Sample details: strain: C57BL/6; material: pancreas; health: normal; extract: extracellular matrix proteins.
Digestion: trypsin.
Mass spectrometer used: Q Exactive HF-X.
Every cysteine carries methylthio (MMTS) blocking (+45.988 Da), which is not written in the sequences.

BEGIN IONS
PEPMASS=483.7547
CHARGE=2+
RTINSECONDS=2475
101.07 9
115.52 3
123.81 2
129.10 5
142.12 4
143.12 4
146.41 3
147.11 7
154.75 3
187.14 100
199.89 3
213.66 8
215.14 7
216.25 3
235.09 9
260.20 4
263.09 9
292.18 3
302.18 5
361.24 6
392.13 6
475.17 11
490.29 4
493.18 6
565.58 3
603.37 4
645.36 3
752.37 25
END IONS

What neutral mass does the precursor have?
The calculation (m/z − 1.00728) × 2 returns 965.495 Da.

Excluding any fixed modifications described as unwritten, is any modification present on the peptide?
No, none.

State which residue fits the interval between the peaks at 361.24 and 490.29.
They sit 129.05 apart, and that matches glutamate (E) (residue mass 129.04).

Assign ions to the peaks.
187.14  a2
752.37  y6
263.09  IC internal
235.09  IC-28 internal
147.11  y1
215.14  b2
392.13  CIE internal
361.24  y3
493.18  CIET internal
129.10  y1-18
260.20  y2
490.29  y4
603.37  y5

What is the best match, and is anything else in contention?
1) TICIETIK: 0.99

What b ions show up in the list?
b2.

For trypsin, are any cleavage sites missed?
Missed sites: 0.

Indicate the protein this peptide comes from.
Fibrillin-1 (Fbn1, Q61554), residues 845 to 852.